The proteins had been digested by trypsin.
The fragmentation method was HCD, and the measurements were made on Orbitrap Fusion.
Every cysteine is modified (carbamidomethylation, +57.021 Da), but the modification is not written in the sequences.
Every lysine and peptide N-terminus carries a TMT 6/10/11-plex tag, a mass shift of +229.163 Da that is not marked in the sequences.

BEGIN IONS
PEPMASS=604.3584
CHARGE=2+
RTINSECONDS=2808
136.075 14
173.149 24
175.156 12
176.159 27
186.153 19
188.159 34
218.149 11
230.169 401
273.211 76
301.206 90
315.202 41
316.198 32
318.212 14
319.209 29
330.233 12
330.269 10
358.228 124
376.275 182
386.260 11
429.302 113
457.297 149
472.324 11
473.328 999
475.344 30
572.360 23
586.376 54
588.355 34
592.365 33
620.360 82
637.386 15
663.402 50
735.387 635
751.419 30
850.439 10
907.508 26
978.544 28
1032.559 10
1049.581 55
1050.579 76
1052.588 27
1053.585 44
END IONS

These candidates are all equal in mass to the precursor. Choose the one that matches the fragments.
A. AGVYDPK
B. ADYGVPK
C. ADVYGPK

Best fit: A
Totals of matched b and y ions: 10 for A, 5 for B and 5 for C.

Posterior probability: 0.99
Marked peaks: 136.08 [imm Y], 230.17 [tag ion], 273.21 [a1], 301.21 [b1], 330.23 [a2], 358.23 [b2], 376.28 [y1], 429.30 [a3], 457.30 [b3], 473.33 [y2], 588.36 [y3], 592.37 [a4], 620.36 [b4], 735.39 [b5], 751.42 [y4], 907.51 [y6]